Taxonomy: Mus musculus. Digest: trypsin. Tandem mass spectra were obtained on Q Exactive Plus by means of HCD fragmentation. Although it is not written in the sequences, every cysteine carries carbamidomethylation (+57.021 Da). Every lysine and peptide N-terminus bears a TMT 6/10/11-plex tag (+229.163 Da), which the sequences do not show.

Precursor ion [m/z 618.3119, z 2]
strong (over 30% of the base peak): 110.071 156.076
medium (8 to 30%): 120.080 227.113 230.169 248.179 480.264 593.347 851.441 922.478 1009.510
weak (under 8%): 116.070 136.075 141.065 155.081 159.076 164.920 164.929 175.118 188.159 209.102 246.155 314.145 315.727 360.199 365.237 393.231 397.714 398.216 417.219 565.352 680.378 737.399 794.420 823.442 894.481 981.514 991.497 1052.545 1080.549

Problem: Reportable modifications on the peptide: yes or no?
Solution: No.

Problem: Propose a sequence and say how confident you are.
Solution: YSLSGGGASAH [very high]

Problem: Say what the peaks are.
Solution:
156.076	y1
227.113	y2
314.145	y3
393.231	b1
480.264	b2
593.347	b3
680.378	b4
737.399	b5
794.420	b6
851.441	b7
922.478	b8
1009.510	b9
1080.549	b10
209.102	y2-H2O
991.497	b9-H2O
365.237	a1
565.352	a3
823.442	a7
894.481	a8
981.514	a9
1052.545	a10
141.065	internal-AS-H2O
159.076	internal-AS
110.071	imm H
136.075	imm Y
230.169	intact tag

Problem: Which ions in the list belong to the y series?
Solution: y1, y2 and y3.

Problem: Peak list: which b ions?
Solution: b1, b2, b3, b4, b5, b6, b7, b8, b9 and b10.